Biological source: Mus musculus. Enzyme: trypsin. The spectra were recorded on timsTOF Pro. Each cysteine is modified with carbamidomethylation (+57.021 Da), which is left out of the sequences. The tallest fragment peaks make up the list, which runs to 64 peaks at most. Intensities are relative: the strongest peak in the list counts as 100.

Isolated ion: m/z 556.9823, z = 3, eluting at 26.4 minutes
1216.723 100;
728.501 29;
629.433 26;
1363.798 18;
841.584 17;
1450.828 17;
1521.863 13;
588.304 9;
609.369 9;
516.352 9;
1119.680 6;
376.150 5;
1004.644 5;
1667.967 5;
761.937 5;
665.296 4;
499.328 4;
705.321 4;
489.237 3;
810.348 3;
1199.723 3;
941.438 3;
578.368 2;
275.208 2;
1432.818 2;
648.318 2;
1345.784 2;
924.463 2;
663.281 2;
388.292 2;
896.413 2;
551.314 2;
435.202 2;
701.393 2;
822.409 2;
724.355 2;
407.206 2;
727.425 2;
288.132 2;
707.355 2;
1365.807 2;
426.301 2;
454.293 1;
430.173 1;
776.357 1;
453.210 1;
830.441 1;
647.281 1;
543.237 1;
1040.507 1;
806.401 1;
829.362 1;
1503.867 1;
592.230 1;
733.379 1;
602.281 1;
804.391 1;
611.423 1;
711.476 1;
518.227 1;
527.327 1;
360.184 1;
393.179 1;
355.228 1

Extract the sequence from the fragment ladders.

The precursor at m/z 556.9823, charge 3+, has a neutral mass of 1667.925 Da.

y ions in order from the C-terminus, measured from water plus a proton (19.018):
y2 275.208: +256.190 = tentatively K + K
y3 388.292: +113.084 = L/I
y4 516.352: +128.060 = Q
y5 629.433: +113.081 = L/I
y6 728.501: +99.068 = V
y7 841.584: +113.083 = L/I
y8 1004.644: +163.060 = Y
y9 1119.680: +115.036 = D
y10 1216.723: +97.043 = P
y11 1363.798: +147.075 = F
y12 1450.828: +87.030 = S
y13 1521.863: +71.035 = A
MH+ minus the last y ion: 147.07 = F

In the b series, reading runs from the N-terminus and begins at a proton (1.007):
b ion 453.210: +452.203 = a gap, left open
b ion 665.296: +212.086 = possibly D + P (order not shown)
b ion 941.438: +276.142 = possibly L/I + Y (order not shown)
b ion 1040.507: +99.069 = V

Reading, N- to C-terminus: FASFPDYLVLQL{256.190} (unresolved stretches are given as masses). Leu and Ile weigh the same, so both are written L.

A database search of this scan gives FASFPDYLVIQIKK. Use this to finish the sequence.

KK accounts for the 256.190 gap (calc. 256.190).
Whole peptide: calculated 1667.929 Da, measured 1667.925.

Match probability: 0.99
Peak identities:
- 275.208: y2
- 288.132: b3-18
- 376.150: int PDY
- 388.292: y3
- 435.202: b4-18
- 453.210: b4
- 489.237: int PDYL
- 499.328: y4-17
- 516.352: y4
- 551.314: p-17^3+
- 588.304: int PDYLV
- 629.433: y5
- 647.281: b6-18
- 665.296: b6
- 711.476: y6-17
- 728.501: y6
- 810.348: b7-18
- 841.584: y7
- 941.438: b8
- 1004.644: y8
- 1040.507: b9
- 1119.680: y9
- 1216.723: y10
- 1345.784: y11-18
- 1363.798: y11
- 1432.818: y12-18
- 1450.828: y12
- 1503.867: y13-18
- 1521.863: y13